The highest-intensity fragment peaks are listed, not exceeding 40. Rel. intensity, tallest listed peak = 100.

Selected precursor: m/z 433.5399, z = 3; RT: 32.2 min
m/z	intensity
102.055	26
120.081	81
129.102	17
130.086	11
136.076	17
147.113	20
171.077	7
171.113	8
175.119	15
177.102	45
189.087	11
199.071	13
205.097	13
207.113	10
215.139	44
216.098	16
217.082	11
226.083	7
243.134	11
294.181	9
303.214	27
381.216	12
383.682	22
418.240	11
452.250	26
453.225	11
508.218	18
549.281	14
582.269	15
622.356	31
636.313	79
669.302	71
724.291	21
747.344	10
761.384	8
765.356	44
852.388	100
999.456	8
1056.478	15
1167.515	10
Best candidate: LEGFSESMDRK
Reliability: 99%
Molecular formula: C54H87N15O20S | Theoretical neutral mass: 1297.5973 Da | Bonds covered: 9 of 10 | Order not shown by the fragments: L1-E2
Labelled peaks:
102.055	immonium E
120.081	immonium F
129.102	y_1-H2O
130.086	y_1-NH3
147.113	y_1
177.102	int(GF-CO)
189.087	int(SE-CO)
199.071	int(SE-H2O)
205.097	int(GF)
215.139	a_2
217.082	int(SE)
243.134	b_2
303.214	y_2
418.240	y_3
549.281	y_4
636.313	y_5
747.344	y_6-H2O
765.356	y_6
852.388	y_7
999.456	y_8
1056.478	y_9
1167.515	y_10-H2O

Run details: Conditions of this sample: organism: Treponema phagedenis; material: cell pellet. For digestion, trypsin was used. Data were collected on Q Exactive.